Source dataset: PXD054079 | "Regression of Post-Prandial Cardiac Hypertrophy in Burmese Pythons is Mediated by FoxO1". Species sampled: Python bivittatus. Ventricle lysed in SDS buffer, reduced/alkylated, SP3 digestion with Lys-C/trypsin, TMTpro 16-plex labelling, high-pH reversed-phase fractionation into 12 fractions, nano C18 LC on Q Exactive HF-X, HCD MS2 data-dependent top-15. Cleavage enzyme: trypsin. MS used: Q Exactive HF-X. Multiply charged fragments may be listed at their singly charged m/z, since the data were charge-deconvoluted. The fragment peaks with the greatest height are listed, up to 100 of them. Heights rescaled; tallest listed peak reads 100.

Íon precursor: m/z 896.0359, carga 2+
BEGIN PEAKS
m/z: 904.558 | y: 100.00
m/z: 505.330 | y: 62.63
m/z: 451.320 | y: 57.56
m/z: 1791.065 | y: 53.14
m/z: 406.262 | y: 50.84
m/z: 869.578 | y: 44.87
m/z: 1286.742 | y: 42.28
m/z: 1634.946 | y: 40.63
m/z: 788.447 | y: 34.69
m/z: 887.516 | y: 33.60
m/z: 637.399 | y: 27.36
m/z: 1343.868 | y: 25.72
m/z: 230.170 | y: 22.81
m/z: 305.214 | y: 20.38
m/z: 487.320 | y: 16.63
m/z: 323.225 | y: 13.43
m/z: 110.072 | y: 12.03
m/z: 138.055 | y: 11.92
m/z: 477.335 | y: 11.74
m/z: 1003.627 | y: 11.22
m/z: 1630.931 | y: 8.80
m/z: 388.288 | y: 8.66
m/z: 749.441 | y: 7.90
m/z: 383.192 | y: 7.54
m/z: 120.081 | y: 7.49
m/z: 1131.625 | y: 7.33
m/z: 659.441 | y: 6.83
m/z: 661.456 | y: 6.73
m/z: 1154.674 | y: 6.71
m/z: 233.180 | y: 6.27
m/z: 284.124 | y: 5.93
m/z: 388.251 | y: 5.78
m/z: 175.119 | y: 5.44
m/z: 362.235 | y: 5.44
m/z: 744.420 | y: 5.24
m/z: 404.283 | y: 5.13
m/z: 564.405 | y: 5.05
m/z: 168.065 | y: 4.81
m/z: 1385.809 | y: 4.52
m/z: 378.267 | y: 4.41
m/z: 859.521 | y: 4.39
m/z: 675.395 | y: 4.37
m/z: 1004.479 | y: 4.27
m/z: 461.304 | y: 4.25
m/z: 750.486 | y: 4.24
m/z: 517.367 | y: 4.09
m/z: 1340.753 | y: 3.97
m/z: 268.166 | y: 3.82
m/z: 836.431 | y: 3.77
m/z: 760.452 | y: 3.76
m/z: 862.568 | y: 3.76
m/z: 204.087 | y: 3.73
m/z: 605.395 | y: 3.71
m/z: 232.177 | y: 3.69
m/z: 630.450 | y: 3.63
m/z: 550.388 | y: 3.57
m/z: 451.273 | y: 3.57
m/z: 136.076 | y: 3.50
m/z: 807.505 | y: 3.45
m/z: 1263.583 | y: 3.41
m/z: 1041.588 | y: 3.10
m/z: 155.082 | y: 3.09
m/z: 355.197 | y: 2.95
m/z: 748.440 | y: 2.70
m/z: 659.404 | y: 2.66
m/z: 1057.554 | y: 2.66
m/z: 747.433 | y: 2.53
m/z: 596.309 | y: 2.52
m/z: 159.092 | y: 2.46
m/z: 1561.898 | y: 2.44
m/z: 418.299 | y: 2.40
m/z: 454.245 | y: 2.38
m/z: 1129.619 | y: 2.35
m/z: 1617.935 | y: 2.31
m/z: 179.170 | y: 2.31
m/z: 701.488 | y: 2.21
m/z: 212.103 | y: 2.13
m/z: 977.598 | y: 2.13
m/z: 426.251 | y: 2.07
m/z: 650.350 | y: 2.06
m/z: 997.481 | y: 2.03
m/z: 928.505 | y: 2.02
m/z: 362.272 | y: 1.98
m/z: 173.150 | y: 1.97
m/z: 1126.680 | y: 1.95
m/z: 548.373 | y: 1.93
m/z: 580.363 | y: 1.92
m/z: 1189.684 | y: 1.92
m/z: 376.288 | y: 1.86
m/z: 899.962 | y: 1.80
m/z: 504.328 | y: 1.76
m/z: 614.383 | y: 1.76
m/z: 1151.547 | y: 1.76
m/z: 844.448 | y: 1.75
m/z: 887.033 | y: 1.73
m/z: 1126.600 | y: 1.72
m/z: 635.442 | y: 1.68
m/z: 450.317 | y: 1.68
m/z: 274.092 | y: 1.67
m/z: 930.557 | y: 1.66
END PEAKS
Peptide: [TMTpro]-TVPGEVPGLWK[TMTpro] (confident, 99%)
Mods: a TMTpro tag on the N-terminus and a TMTpro tag on K11 | Monoisotopic mass: 1790.0588 Da | Precursor error: -0.8 ppm | Explained intensity: 60% | Bond coverage: 10 of 10 | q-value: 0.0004 | From protein: Uncharacterized serine/threonine-protein kinase SBK3-like (LOC103059228, A0A9F2WGW6) | Position in protein: 306-316 | Taxon: Python bivittatus | Order not fixed by the main ion series: none
Assignments: 155.082 int PG; 159.092 imm W; 268.166 int PGL; 284.124 int PGE; 305.214 whole tag; 378.267 a1; 383.192 int VPGE; 406.262 b1; 451.320 y1; 454.245 int PGLW; 477.335 a2; 487.320 b2-18; 505.330 b2; 637.399 y2; 659.404 b4; 750.486 y3; 760.452 a5; 788.447 b5; 807.505 y4; 859.521 a6; 887.033 parent-18^2; 887.516 b6; 904.558 y5; 1003.627 y6; 1041.588 b8; 1126.680 a9; 1154.674 b9; 1189.684 y8; 1286.742 y9; 1340.753 b10; 1385.809 y10; 1791.065 parent